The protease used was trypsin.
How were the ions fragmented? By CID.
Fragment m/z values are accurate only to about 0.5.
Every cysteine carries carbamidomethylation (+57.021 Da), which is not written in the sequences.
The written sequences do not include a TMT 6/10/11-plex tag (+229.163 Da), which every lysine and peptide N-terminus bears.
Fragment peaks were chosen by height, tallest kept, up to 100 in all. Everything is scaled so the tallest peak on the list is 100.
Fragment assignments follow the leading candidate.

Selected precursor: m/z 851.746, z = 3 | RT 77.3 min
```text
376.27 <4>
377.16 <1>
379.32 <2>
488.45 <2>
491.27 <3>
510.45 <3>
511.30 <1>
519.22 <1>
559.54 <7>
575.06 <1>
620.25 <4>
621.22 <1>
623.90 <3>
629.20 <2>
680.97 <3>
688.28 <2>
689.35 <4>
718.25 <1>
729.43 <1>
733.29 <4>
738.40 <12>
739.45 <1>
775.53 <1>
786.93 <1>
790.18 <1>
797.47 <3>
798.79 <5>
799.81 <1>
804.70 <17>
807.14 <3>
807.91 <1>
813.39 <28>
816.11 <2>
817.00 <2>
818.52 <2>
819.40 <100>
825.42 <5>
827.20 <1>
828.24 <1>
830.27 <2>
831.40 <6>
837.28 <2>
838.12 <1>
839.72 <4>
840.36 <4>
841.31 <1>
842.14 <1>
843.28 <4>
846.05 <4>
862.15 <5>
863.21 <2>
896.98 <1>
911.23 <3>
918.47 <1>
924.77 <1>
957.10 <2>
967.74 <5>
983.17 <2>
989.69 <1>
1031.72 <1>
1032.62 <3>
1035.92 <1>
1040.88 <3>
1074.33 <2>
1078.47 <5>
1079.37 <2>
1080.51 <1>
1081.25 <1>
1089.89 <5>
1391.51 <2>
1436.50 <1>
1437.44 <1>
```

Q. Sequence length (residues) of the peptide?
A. A total of 15 residues.

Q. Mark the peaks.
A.
ion	m/z
y1	376.27
y2	491.27
y3	620.25
y7	1078.47
b2	688.28
b6²⁺	623.90
b7²⁺	680.97
b8²⁺	738.40
b5-H3PO4²⁺	510.45
b8-H3PO4²⁺	689.35
b10-H3PO4²⁺	797.47
b14-H3PO4²⁺	1040.88
precursor-H3PO4³⁺	819.40
y1 iso1	377.16
y3 iso1	621.22
y7 iso1	1079.37

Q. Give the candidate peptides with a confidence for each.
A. KTS[Phospho]FDENDSEELEDK
P(correct): 85%
Close rivals: KT[Phospho]SFDENDSEELEDK 15%
These differ only in where the modification sits.

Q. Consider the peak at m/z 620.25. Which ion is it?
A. The ion at m/z 620.25 is y3, corresponding to the last 3 residues (EDK), charge 1+.

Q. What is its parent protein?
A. Eukaryotic translation initiation factor 5B (Eif5b, Q05D44), residues 106 to 120.

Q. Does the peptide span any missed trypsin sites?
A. The missed-cleavage count is 1, with no cut after K1.